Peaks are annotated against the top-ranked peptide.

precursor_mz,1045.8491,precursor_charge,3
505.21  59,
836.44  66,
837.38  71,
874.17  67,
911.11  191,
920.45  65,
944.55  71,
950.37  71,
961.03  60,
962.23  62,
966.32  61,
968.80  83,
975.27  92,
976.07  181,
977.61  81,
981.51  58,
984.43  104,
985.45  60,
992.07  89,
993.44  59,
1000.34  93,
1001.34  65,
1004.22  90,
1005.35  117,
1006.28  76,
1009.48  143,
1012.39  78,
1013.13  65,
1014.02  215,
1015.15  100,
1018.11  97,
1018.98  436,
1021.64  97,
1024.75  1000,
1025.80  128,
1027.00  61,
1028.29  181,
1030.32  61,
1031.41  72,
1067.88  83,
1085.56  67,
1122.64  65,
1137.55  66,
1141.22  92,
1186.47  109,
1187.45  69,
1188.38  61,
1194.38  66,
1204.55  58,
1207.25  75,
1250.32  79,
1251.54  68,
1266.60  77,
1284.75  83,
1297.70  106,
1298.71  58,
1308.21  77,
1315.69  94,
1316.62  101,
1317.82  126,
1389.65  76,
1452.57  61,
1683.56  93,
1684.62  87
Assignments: 837.38 (y5) | 984.43 (y6 +F) | 1085.56 (y7 +T) | 1186.47 (y8 +T) | 1315.69 (y9 +E) | 1452.57 (y10 +H) | 1000.34 (y15++) | 1316.62 (y21++) | 920.45 (y22+++ +Q) | 836.44 (b5) | 1137.55 (b8 +LGM) | 1266.60 (b9 +E) | 1683.56 (b13) | 911.11 (b14++ +H) | 975.27 (b15++ +E) | 1207.25 (b19++) | 1067.88 (b17-NH3++ or b17-H2O++) | 985.45 (y6 isotope) | 1187.45 (y8 isotope) | 1684.62 (b13 isotope)
Candidates:
- (tmt)-FQPSFLGMESC(cam)GIHETTFNSIM(ox)K(tmt)	0.99
Modifications: a TMT 6/10/11-plex tag on the N-terminus, carbamidomethylation on C11, oxidation on M22 and a TMT 6/10/11-plex tag on K23; Elemental formula: C133[13C]8H217N31[15N]2O41S3; Monoisotopic mass: 3134.5281 Da; Error: -0.8 ppm; Explained intensity: 25%; Bond coverage: 12 of 22; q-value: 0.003; Neutral mass: 3134.525 Da; Specificity: one end was not made by the enzyme; Order not fixed by the main ion series: P3-F5, L6-M8, S10-I13, S20-K23

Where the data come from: Species sampled: Sus scrofa domesticus. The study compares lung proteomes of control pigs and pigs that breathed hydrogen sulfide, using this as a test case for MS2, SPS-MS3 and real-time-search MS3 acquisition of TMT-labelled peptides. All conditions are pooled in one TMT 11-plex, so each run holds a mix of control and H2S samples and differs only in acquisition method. Conditions of this sample: material: lung tissue; tmt mix: control and hydrogen sulfide inhalation lung samples; fraction: fraction 4. Enzyme used for proteolysis: trypsin. Instrument used: Orbitrap Fusion Lumos. Fragmentation used: CID. The fragment scans are low resolution (about ±0.5 m/z).